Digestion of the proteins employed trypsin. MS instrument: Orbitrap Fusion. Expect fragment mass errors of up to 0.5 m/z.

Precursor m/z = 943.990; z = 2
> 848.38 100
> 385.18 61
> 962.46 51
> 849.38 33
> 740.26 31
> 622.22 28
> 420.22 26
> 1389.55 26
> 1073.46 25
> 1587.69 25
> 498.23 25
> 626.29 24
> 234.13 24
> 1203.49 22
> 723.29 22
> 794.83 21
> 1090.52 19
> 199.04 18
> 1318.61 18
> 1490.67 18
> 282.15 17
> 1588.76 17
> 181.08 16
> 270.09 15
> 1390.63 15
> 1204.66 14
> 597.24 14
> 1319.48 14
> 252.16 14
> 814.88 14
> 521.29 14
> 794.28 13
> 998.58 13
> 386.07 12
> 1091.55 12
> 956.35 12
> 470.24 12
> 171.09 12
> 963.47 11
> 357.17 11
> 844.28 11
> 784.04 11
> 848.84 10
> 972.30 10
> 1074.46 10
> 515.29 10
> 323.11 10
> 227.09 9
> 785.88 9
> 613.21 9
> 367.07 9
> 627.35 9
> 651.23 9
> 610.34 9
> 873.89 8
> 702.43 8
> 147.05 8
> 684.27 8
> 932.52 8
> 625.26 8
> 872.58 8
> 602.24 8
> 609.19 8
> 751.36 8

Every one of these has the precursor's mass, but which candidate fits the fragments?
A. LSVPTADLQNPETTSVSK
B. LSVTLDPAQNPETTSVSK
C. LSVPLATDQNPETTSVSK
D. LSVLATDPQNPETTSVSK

Answer: A

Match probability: 0.99
Peaks accounted for:
147.05 y1
234.13 y2
282.15 b3-H2O
420.22 y4
470.24 a5
498.23 b5
521.29 y5
602.24 y11++
622.22 y6
684.27 b7
751.36 y7
794.83 y15++
848.38 y8
962.46 y9
963.47 y9 M+1
1073.46 y10-NH3
1074.46 y10-NH3 M+1
1090.52 y10
1091.55 y10 M+1
1203.49 y11
1204.66 y11 M+1
1318.61 y12
1319.48 y12 M+1
1389.55 y13
1390.63 y13 M+1
1490.67 y14
1587.69 y15
1588.76 y15 M+1